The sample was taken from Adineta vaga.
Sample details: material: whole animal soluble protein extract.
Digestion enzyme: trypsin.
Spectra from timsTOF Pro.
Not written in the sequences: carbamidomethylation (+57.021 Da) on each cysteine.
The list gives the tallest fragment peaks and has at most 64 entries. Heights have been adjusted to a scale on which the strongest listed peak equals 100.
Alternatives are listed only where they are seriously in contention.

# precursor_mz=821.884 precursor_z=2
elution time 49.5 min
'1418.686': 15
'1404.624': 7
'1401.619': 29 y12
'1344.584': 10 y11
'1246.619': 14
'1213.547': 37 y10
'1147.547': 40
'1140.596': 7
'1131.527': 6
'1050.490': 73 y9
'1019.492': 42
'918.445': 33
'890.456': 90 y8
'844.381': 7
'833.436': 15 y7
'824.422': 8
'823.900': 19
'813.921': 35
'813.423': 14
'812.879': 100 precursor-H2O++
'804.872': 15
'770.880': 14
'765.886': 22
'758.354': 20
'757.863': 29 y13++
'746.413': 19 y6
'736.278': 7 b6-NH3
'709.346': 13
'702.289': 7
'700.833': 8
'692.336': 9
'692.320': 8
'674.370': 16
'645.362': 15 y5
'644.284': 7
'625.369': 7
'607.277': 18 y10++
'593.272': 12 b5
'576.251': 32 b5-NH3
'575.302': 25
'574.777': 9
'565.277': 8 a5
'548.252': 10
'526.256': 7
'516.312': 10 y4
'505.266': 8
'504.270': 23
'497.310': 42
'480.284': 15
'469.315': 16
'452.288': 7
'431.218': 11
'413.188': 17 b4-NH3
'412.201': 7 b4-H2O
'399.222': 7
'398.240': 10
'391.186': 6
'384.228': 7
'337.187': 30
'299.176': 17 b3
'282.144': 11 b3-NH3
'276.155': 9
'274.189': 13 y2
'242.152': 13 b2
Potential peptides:
1) QIGMYCGSTELEVR (0.99)
Molecular formula: C68H111N19O24S2; Precursor neutral mass: 1641.753 Da; Stretches of unproven order: L11-E12, V13-R14